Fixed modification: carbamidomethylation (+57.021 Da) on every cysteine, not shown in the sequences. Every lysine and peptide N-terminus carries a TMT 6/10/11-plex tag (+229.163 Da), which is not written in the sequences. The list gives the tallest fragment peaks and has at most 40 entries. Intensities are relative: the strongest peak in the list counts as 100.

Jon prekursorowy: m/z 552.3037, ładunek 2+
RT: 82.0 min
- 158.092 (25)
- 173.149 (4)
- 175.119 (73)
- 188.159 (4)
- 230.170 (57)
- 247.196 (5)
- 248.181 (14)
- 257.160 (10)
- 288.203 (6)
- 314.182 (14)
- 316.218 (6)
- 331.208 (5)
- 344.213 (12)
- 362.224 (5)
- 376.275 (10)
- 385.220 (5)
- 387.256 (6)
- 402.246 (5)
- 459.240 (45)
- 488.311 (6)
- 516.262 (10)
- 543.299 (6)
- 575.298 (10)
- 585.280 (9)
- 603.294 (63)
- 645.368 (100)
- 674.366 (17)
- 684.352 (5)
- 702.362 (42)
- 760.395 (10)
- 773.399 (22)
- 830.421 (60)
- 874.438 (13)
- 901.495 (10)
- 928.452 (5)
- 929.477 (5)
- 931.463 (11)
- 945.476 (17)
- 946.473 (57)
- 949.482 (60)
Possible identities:
- NDGSVAGVR 0.99
Mods: only the fixed ones | Error: -0.5 ppm | Intensity explained: 72% | Bonds covered: 8 of 8 | From protein: CAP-Gly domain-containing linker protein 1 (CLIP1, P30622) | Location: 99-107 | Taxon: Homo sapiens
What each peak is: 158.092: y1-17 | 175.119: y1 | 230.170: tag ion | 257.160: y2-17 | 314.182: y3-17 | 316.218: a1 | 331.208: y3 | 344.213: b1 | 385.220: y4-17 | 402.246: y4 | 459.240: b2 | 516.262: b3 | 543.299: parent-18^2+ | 575.298: a4 | 585.280: b4-18 | 603.294: b4 | 645.368: y7 | 674.366: a5 | 684.352: b5-18 | 702.362: b5 | 760.395: y8 | 773.399: b6 | 830.421: b7

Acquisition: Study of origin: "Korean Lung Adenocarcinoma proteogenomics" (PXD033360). The sample under study is from Homo sapiens. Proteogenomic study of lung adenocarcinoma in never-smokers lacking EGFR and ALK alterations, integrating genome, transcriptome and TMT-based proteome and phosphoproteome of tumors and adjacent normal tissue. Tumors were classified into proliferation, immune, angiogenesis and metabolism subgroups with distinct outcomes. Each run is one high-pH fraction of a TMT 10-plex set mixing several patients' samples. Conditions of this sample: material: lung tissue; clinical group: never-smoker lung adenocarcinoma without EGFR or ALK alteration; extract: tryptic peptides, high-pH reversed-phase fraction, global proteome; fraction: 16. Protease for the digest: trypsin. Spectra were recorded on Q Exactive using HCD fragmentation.